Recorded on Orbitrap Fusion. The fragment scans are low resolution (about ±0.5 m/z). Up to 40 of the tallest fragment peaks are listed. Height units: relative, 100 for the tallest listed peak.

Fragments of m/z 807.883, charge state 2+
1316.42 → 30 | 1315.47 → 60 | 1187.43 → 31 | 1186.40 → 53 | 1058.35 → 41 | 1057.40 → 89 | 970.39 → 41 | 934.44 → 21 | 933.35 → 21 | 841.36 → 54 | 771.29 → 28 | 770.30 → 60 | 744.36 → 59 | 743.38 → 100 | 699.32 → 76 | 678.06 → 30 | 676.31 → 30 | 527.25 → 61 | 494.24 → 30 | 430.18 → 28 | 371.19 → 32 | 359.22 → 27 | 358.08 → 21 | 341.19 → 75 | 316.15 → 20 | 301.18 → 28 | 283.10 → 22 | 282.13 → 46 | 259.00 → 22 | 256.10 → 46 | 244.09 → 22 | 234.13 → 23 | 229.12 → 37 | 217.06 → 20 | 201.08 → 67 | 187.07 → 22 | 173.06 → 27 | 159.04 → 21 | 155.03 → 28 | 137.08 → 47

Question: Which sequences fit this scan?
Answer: LSVEESEAAGDGVDTK(+8) (very high)

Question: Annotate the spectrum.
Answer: 1057.40 (y11), 699.32 (y7), 201.08 (b2), 527.25 (y5), 770.30 (y8), 1315.47 (y13), 841.36 (y9), 1186.40 (y12), 137.08 (y1-H2O), 256.10 (y2), 282.13 (b3-H2O), 970.39 (y10), 1058.35 (y11 M+1), 371.19 (y3), 1187.43 (y12 M+1), 1316.42 (y13 M+1), 155.03 (y1), 771.29 (y8 M+1), 173.06 (a2)

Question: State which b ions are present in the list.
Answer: b2.